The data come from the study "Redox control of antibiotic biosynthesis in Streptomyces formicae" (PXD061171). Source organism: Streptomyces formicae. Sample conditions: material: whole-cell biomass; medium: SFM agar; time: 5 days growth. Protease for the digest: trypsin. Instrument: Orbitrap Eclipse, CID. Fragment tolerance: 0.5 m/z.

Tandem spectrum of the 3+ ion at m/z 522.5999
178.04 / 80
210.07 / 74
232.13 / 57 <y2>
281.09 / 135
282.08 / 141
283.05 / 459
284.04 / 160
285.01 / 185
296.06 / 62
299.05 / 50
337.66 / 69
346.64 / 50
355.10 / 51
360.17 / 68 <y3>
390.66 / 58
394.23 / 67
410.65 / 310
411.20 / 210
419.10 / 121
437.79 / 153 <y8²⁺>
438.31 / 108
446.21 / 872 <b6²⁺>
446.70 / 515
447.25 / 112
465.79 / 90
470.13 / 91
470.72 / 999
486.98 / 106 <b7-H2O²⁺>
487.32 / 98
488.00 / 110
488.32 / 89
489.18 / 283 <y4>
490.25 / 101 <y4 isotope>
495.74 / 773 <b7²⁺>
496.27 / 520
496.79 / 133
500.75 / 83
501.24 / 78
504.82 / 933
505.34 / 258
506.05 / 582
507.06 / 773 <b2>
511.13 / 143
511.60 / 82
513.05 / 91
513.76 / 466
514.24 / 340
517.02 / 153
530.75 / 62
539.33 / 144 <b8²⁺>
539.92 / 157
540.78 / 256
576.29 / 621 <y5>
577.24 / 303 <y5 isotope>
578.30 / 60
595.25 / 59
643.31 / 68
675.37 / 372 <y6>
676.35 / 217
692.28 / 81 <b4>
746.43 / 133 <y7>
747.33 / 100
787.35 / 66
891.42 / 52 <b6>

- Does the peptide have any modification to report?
  Yes. Present: a TMTpro tag on the N-terminus.

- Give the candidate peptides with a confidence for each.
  {"[TMTpro]-SDGQQAVSEQGR": "very high"}

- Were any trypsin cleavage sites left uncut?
  The peptide contains none.

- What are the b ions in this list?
  b2, b4, b6, b7 and b8.